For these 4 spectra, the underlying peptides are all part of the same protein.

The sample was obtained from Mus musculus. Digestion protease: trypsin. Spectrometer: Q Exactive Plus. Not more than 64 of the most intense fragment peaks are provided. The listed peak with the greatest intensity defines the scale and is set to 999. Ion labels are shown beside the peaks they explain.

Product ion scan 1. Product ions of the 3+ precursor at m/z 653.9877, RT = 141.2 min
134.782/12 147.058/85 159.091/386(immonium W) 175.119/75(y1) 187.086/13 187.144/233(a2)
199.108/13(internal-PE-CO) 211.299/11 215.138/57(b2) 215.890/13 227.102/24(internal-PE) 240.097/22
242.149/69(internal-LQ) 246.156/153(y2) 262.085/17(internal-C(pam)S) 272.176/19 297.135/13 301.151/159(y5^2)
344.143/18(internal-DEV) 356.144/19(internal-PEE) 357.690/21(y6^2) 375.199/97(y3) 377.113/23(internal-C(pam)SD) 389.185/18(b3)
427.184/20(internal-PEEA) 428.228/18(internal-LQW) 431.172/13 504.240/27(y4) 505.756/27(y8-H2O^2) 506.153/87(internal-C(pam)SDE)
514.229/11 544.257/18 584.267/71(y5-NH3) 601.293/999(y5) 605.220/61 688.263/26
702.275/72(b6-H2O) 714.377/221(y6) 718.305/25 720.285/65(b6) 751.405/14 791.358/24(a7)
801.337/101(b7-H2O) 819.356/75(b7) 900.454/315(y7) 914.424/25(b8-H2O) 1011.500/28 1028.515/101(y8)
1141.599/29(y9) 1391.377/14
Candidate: TIC(pam)SDEVLQWLPEEAR
Chance of being right: 90%

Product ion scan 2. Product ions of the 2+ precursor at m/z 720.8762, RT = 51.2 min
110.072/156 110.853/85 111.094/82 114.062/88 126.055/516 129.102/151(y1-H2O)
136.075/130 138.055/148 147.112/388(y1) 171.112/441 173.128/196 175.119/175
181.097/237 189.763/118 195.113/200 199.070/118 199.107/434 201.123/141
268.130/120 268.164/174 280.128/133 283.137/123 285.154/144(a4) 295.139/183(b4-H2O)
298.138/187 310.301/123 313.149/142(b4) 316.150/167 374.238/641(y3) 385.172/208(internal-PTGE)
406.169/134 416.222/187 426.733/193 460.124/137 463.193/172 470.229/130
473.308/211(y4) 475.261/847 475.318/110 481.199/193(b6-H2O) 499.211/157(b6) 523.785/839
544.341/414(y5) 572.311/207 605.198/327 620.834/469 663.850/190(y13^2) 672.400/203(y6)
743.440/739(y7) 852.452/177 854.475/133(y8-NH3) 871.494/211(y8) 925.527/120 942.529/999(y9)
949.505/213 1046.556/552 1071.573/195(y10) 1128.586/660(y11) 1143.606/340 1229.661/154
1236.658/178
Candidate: GGPTGEAQAQAVNIK
Chance of being right: 99%

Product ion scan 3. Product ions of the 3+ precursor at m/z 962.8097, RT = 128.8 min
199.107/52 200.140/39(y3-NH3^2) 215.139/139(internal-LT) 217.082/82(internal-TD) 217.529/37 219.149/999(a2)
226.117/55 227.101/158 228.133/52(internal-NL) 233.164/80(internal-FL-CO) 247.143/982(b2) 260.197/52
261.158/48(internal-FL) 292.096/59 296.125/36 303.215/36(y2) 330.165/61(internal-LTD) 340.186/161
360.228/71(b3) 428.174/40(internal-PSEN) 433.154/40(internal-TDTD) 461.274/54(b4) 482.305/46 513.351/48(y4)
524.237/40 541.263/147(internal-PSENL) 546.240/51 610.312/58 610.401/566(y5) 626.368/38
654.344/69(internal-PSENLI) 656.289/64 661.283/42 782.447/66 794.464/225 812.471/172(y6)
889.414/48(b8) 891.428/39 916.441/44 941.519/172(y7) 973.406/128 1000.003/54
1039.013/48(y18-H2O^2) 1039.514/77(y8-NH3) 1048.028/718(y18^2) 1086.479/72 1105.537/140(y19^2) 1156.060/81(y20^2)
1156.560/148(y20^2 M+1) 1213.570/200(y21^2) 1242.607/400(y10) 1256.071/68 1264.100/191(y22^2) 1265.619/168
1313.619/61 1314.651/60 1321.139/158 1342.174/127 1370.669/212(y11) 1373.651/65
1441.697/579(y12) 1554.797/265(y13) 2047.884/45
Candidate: VFLTDTDPSENLIAQGEDEW(ox)PPLRK
Chance of being right: 90%

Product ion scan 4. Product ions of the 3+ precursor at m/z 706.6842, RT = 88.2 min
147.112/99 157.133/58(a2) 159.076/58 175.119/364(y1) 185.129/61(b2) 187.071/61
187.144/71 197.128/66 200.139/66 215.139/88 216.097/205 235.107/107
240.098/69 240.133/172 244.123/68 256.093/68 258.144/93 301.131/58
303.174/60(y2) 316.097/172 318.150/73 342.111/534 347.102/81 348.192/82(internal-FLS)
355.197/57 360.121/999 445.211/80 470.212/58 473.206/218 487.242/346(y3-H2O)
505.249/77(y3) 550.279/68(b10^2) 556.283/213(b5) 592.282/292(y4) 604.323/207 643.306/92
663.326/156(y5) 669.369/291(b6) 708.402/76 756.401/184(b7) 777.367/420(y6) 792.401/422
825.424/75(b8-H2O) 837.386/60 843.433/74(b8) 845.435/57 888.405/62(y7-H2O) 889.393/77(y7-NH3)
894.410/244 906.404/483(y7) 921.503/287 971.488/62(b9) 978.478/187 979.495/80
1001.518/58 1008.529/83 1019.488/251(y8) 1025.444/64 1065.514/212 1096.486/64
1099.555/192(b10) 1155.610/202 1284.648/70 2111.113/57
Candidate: ALSHFLSSQQLENASW(ox)QR
Chance of being right: 90%

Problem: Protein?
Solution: LLGL scribble cell polarity complex component 2 (Llgl2, Q3TJ91).

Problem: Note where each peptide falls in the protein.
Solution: TICSDEVLQWLPEEAR (168-183), ALSHFLSSQQLENASWQR (223-240), VFLTDTDPSENLIAQGEDEWPPLRK (468-492), GGPTGEAQAQAVNIK (670-684).

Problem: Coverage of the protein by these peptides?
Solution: The coverage comes to 74 of 1027 residues, or 7%.